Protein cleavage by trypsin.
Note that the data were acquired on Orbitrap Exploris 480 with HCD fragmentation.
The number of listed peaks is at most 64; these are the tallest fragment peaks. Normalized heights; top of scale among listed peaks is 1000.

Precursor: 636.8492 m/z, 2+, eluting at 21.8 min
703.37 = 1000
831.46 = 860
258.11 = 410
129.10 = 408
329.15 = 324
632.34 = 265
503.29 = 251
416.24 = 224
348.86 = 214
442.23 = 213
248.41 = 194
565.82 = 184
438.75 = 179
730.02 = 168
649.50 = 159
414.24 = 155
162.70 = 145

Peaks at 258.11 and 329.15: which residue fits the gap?
The match is alanine (A): gap 71.04, residue mass 71.04.

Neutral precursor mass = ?
1271.684 Da, obtained as 2 × (m/z − 1.00728).

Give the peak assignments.
- 503.29: y5
- 632.34: y6
- 703.37: y7
- 831.46: y8
- 416.24: y8++
- 565.82: y11++
- 258.11: b3
- 329.15: b4
- 442.23: b5
- 414.24: a5

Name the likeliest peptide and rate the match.
1. AADALKAEGISAR (99%)

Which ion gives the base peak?
The signal at m/z 703.37 is annotated y7: the last 7 residues (AEGISAR), charge 1+.

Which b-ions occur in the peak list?
b3, b4 and b5.

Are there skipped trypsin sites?
Missed after K6; count 1.